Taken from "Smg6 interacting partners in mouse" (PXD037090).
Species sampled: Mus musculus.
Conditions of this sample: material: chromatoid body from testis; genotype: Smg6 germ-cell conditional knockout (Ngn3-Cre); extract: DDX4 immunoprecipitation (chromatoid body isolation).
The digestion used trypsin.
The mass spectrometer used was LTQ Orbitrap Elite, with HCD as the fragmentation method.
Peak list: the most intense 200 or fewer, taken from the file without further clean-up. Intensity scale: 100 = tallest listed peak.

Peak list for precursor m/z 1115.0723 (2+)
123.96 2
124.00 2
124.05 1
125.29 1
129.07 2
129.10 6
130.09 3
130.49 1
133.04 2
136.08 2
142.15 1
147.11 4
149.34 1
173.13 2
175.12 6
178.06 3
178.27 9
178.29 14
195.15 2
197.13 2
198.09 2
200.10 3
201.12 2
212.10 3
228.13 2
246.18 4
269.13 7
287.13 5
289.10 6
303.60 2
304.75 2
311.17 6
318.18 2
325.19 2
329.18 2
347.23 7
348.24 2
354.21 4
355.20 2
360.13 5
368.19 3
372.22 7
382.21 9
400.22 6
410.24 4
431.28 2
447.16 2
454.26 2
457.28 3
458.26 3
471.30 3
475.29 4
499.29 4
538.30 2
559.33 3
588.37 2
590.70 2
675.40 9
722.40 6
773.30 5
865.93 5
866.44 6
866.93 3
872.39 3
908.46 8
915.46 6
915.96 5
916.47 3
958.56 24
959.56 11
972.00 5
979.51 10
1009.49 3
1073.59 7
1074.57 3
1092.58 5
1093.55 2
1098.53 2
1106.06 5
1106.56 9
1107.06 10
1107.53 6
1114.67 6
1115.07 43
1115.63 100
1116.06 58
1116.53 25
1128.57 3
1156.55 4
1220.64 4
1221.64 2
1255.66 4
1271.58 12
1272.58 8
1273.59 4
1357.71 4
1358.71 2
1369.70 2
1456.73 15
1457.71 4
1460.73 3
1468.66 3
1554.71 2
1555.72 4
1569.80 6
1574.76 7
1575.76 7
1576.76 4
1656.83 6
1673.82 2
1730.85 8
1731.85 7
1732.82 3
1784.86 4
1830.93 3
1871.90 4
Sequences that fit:
1. AGASIVGVNCHFDPSVSLQTVK	near certain
Modified residues: none; Calculated mass: 2228.1260 Da; Precursor error: +1.8 ppm; Matched intensity: 44%; Bond coverage: 18 of 21; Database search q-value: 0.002; Source protein: Betaine--homocysteine S-methyltransferase 1 (Bhmt, O35490); Position in protein: 208-229; Protein's organism: Mus musculus; Measured neutral mass: 2228.130 Da
Interpreted peaks:
mz,ion
147.11,y1
246.18,y2
347.23,y3
475.29,y4
588.37,y5
675.40,y6
958.56,y9
1073.59,y10
1220.64,y11
1357.71,y12
1460.73,y13
1574.76,y14
1673.82,y15
1730.85,y16
865.93,y16++
915.46,y17++
972.00,y18++
129.07,b2
200.10,b3
287.13,b4
400.22,b5
499.29,b6
1009.49,b11
1156.55,b12
1271.58,b13
129.10,y1-H2O
130.09,y1-NH3
457.28,y4-H2O
458.26,y4-NH3
269.13,b4-H2O
382.21,b5-H2O
538.30,b7-H2O
372.22,a5
1106.06,parent-H2O++
1106.56,parent-NH3++
1115.07,parent++
173.13,int. SI-CO
201.12,int. SI
311.17,int. SLQ-H2O
329.18,int. SLQ
866.44,y16++ M+1
866.93,y16++ M+2
959.56,y9 M+1
1107.06,parent-NH3++ M+1
1221.64,y11 M+1
1272.58,b13 M+1
1273.59,b13 M+2
1358.71,y12 M+1
1575.76,y14 M+1
1576.76,y14 M+2
1731.85,y16 M+1